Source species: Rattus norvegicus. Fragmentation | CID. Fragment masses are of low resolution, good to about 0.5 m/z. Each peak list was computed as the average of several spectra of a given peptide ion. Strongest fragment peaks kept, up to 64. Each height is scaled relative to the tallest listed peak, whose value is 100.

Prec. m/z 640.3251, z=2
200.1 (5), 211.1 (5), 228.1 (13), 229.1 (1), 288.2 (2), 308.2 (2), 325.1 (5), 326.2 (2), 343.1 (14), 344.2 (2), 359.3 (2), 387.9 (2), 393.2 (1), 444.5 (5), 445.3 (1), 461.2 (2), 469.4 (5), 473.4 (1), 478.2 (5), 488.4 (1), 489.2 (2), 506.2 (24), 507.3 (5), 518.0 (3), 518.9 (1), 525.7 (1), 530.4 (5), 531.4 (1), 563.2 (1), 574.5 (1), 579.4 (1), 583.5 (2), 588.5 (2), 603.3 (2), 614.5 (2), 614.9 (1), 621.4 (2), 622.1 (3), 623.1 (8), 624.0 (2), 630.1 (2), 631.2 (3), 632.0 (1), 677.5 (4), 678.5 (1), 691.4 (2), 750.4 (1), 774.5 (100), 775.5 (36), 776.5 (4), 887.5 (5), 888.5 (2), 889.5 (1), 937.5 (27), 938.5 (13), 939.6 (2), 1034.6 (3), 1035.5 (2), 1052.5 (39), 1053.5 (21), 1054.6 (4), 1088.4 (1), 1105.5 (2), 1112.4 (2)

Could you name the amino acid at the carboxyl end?
It is arginine (R).

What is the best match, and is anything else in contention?
NLDYPFGNALR
Match confidence: 0.99
Close rivals: -

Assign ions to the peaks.
a(2) at 200.1, b(2)-NH3 at 211.1, b(2) at 228.1, b(3)-H2O at 325.1, b(3) at 343.1, y(3) at 359.3, y(8)++ at 469.4, a(4) at 478.2, b(4) at 506.2, b(4) isotope at 507.3, y(5) at 530.4, y(5) isotope at 531.4, y(10)++ at 583.5, b(5) at 603.3, y(6) at 677.5, y(6) isotope at 678.5, y(7) at 774.5, y(7) isotope at 775.5, y(8) at 937.5, y(8) isotope at 938.5, y(9)-H2O at 1034.6, y(9) at 1052.5, y(9) isotope at 1053.5

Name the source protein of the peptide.
N-acylethanolamine-hydrolyzing acid amidase (Naaa, Q5KTC7), residues 148 to 158.

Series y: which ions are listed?
y3, y5, y6, y7, y8, y9 and y10.

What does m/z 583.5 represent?
The m/z 583.5 peak is y(10)++, meaning the last 10 residues (LDYPFGNALR), charge 2+.

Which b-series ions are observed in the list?
b2, b3, b4 and b5.